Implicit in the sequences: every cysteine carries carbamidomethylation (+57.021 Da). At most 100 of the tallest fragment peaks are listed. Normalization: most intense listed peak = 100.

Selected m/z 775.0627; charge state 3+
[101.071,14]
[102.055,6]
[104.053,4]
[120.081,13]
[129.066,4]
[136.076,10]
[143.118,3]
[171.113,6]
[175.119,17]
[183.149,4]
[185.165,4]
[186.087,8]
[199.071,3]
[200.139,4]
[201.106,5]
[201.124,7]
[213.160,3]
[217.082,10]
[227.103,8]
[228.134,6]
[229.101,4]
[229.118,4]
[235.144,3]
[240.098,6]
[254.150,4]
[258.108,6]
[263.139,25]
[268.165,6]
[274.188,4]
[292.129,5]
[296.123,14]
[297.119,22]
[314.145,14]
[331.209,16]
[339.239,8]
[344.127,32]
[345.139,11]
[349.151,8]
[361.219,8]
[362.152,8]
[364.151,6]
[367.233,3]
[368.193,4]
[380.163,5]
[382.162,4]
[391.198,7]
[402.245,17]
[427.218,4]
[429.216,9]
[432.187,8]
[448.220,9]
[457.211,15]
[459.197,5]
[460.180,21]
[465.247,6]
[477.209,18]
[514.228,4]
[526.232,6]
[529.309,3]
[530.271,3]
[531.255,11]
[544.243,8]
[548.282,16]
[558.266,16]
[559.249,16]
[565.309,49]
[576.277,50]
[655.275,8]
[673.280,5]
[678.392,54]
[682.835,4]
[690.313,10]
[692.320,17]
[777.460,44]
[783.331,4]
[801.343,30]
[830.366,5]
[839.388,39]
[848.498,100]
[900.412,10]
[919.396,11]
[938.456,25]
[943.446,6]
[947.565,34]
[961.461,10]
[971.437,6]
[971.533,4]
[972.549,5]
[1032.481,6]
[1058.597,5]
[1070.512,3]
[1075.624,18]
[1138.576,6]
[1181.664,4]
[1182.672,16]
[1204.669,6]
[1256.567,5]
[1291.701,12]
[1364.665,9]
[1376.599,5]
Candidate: QGQYVPM[Oxidation]AVEEQVAVIYAGVR (prob. 0.98)
Chemical formula: C103H163N27O32S; Calculated mass: 2322.1678 Da; Cleavages seen: 15 of 20; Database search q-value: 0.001; Observed mass: 2322.166 Da; Stretches of unproven order: Q1-G2, P6-E10
Interpreted peaks:
- a1, 101.071
- imm. E, 102.055
- imm. M, 104.053
- int. AG, 129.066
- imm. Y, 136.076
- int. AV-CO, 143.118
- int. AV, 171.113
- y1, 175.119
- int. VI-CO, 185.165
- b2, 186.087
- int. QV-CO, 200.139
- int. VE-CO, 201.124
- int. VI, 213.160
- int. QV, 228.134
- int. VE, 229.118
- int. YV-CO, 235.144
- int. EQ-H2O, 240.098
- int. EQ, 258.108
- int. YV, 263.139
- y2, 274.188
- int. QY, 292.129
- b3-NH3, 297.119
- b3, 314.145
- y3, 331.209
- int. GQY, 349.151
- int. QYV, 391.198
- y4, 402.245
- int. GQYV, 448.220
- b4-H2O, 459.197
- b4-NH3, 460.180
- b4, 477.209
- int. PM[Oxidation]AVE, 544.243
- y5-NH3, 548.282
- b5-H2O, 558.266
- b5-NH3, 559.249
- y5, 565.309
- b5, 576.277
- y6, 678.392
- y7, 777.460
- y8, 848.498
- y9, 947.565
- y10-NH3, 1058.597
- y10, 1075.624
- y11, 1204.669

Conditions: Proteins were subjected to digestion with trypsin. The mass spectrometer used for acquisition was Q Exactive HF.